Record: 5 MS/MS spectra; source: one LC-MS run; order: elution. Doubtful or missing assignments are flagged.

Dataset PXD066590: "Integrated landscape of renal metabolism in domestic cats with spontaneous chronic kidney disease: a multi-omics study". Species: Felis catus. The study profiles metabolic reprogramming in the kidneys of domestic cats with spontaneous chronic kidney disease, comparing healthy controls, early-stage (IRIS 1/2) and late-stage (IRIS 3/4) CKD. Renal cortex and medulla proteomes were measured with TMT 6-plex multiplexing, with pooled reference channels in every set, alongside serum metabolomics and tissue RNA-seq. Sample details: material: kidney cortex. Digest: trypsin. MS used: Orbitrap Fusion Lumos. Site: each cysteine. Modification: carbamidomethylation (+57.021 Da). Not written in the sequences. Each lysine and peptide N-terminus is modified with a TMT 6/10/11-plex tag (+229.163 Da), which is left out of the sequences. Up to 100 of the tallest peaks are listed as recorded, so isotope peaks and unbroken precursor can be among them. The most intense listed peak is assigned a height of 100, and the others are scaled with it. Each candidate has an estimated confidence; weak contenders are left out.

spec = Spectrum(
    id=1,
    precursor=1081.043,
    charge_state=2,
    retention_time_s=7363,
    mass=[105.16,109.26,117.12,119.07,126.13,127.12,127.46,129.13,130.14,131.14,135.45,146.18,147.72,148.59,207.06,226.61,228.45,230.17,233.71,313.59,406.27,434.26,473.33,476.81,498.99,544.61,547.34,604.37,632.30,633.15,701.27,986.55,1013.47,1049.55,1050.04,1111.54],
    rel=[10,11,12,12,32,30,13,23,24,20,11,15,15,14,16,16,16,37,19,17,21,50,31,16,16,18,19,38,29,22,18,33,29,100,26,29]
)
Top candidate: TALFYHSGGSSGYESVLR selected as M+1
Probability: 45%
Close rivals: GFIGPGIDVPAPDM[+15.9949]STGER (20%)
Peak assignments (top candidate): 126.13 = reporter ion, 127.12 = reporter ion, 129.13 = reporter ion, 130.14 = reporter ion, 131.14 = reporter ion, 230.17 = intact tag, 1049.55 = b7, 1111.54 = y11

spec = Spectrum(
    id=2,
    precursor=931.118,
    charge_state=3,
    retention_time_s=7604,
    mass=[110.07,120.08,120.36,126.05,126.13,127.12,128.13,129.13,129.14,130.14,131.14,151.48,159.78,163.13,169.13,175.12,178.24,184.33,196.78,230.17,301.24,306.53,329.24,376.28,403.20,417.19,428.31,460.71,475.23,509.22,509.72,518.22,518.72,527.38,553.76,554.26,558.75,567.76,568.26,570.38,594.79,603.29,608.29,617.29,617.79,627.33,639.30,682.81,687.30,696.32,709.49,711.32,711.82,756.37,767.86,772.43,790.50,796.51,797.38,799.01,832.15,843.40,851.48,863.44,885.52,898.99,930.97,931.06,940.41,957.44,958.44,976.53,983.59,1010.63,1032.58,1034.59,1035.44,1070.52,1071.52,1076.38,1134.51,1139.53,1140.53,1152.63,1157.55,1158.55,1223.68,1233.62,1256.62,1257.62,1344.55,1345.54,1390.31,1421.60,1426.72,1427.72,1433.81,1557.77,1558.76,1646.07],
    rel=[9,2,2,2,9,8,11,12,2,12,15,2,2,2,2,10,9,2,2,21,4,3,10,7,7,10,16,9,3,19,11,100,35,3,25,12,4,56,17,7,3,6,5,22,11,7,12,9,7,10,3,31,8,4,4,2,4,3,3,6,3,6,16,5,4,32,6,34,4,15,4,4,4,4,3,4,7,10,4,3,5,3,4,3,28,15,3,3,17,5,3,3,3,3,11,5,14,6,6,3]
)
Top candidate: YMN[+0.9840]GHSDVVMGLVSLNSESLHDR selected as M+1
Probability: 90%
Mods: deamidation on N3; Share of listed intensity explained: 66%; Taxon: Felis catus
Peak assignments: 110.07 = immonium H, 126.13 = reporter ion, 127.12 = reporter ion, 128.13 = reporter ion, 129.13 = reporter ion, 129.14 = reporter ion, 130.14 = reporter ion, 131.14 = reporter ion, 175.12 = y1, 230.17 = intact tag, 417.19 = b5^2, 460.71 = b6^2, 509.22 = b7-18^2, 509.72 = b7-18^2 M+1, 518.22 = b7^2, 518.72 = b7^2 M+1, 558.75 = b8-18^2, 567.76 = b8^2, 568.26 = b8^2 M+1, 608.29 = b9-18^2, 617.29 = b9^2, 617.79 = b9^2 M+1, 627.33 = y5, 639.30 = b3, 682.81 = b10^2, 696.32 = b4, 711.32 = b11^2, 711.82 = b11^2 M+1, 767.86 = b12^2, 843.40 = y7, 940.41 = y8-17, 957.44 = y8, 958.44 = y8 M+1, 1035.44 = b7, 1070.52 = y9, 1071.52 = y9 M+1, 1134.51 = b8, 1140.53 = y10-17, 1157.55 = y10, 1158.55 = y10 M+1, 1256.62 = y11, 1257.62 = y11 M+1, 1426.72 = y13, 1427.72 = y13 M+1, 1557.77 = y14, 1558.76 = y14 M+1

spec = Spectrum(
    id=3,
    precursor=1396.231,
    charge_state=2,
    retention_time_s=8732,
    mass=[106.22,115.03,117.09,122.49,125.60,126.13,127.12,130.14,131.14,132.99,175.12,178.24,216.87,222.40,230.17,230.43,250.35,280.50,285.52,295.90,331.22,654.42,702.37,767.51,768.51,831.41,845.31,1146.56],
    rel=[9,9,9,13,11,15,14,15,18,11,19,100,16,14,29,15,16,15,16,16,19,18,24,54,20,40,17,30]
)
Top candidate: TFSHELSDFGLESTAGDIPVVAIR selected as M+1
Probability: 90%
Mods: only the fixed ones; Share of listed intensity explained: 52%; Taxon: Felis catus
Peak assignments: 126.13 = reporter ion, 127.12 = reporter ion, 130.14 = reporter ion, 131.14 = reporter ion, 175.12 = y1, 230.17 = intact tag, 331.22 = b1, 654.42 = y6, 702.37 = b4, 767.51 = y7, 768.51 = y7 M+1, 831.41 = b5, 1146.56 = b8

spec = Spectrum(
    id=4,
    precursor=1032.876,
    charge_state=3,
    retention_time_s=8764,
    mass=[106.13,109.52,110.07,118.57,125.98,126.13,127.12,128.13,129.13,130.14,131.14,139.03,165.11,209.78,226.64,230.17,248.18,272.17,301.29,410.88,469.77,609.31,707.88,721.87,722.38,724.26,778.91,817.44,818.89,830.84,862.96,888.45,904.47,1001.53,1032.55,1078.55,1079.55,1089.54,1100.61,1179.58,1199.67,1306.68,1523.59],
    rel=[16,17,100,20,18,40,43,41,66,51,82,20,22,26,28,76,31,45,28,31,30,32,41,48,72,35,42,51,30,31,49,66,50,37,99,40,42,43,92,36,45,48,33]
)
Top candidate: LQSQMSGQQLVDQSHVVLSTLWEPR selected as M+1
Probability: 90%
Mods: only the fixed ones; Share of listed intensity explained: 49%; Taxon: Felis catus
Peak assignments: 110.07 = immonium H, 126.13 = reporter ion, 127.12 = reporter ion, 128.13 = reporter ion, 129.13 = reporter ion, 130.14 = reporter ion, 131.14 = reporter ion, 230.17 = intact tag, 272.17 = y2, 817.44 = b5, 888.45 = y7, 904.47 = b6, 1001.53 = y8, 1089.54 = b8, 1100.61 = y9, 1199.67 = y10

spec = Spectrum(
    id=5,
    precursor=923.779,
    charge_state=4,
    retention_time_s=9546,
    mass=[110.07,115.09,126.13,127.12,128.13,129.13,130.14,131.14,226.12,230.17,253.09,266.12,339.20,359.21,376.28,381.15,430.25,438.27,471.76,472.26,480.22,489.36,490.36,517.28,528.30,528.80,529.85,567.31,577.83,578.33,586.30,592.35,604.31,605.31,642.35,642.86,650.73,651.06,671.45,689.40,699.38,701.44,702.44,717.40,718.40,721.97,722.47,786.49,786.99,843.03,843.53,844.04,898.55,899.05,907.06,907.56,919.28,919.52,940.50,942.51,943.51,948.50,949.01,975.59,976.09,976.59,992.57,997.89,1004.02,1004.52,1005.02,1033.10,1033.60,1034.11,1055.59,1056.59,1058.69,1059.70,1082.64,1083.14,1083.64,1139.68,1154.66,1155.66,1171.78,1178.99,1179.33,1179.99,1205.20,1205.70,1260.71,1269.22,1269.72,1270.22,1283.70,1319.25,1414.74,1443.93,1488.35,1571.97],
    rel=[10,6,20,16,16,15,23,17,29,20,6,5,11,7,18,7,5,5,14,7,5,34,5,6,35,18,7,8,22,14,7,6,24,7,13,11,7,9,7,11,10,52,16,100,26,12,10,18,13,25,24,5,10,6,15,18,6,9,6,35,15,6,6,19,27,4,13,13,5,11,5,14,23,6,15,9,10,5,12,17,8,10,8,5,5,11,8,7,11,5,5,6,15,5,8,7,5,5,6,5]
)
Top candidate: EASSLPQLVEMIVDHQIETGLLKPDLK selected as M+1
Probability: 90%
Mods: only the fixed ones; Share of listed intensity explained: 80%; Taxon: Felis catus
Peak assignments: 110.07 = immonium H, 126.13 = reporter ion, 127.12 = reporter ion, 128.13 = reporter ion, 129.13 = reporter ion, 130.14 = reporter ion, 131.14 = reporter ion, 226.12 = int. PQ, 230.17 = intact tag, 253.09 = int. DH, 266.12 = int. HQ, 339.20 = int. LPQ, 359.21 = b1, 376.28 = y1, 381.15 = int. DHQ, 430.25 = b2, 438.27 = int. PQLV, 480.22 = int. VDHQ, 489.36 = y2, 490.36 = y2 M+1, 517.28 = b3, 529.85 = y5^2, 567.31 = int. PQLVE, 586.30 = b4-18, 604.31 = b4, 605.31 = b4 M+1, 650.73 = y13^3, 651.06 = y13^3 M+1, 671.45 = y8^2, 689.40 = a5, 699.38 = b5-18, 701.44 = y4, 702.44 = y4 M+1, 717.40 = b5, 718.40 = b5 M+1, 721.97 = y9^2, 722.47 = y9^2 M+1, 786.49 = y10^2, 786.99 = y10^2 M+1, 843.03 = y11^2, 843.53 = y11^2 M+1, 844.04 = y11^2 M+2, 898.55 = y12-17^2, 899.05 = y12-17^2 M+1, 907.06 = y12^2, 907.56 = y12^2 M+1, 919.28 = prec-17^4, 919.52 = prec-17^4 M+1, 942.51 = b7, 943.51 = b7 M+1, 975.59 = y13^2, 976.09 = y13^2 M+1, 976.59 = y13^2 M+2, 1004.02 = b16^2, 1004.52 = b16^2 M+1, 1005.02 = b16^2 M+2, 1033.10 = y14^2, 1033.60 = y14^2 M+1, 1034.11 = y14^2 M+2, 1055.59 = b8, 1056.59 = b8 M+1, 1058.69 = y5, 1059.70 = y5 M+1, 1082.64 = y15^2, 1083.14 = y15^2 M+1, 1083.64 = y15^2 M+2, 1154.66 = b9, 1155.66 = b9 M+1, 1171.78 = y6, 1260.71 = y18-17^2, 1269.22 = y18^2, 1269.72 = y18^2 M+1, 1270.22 = y18^2 M+2, 1283.70 = b10, 1414.74 = b11, 1571.97 = y10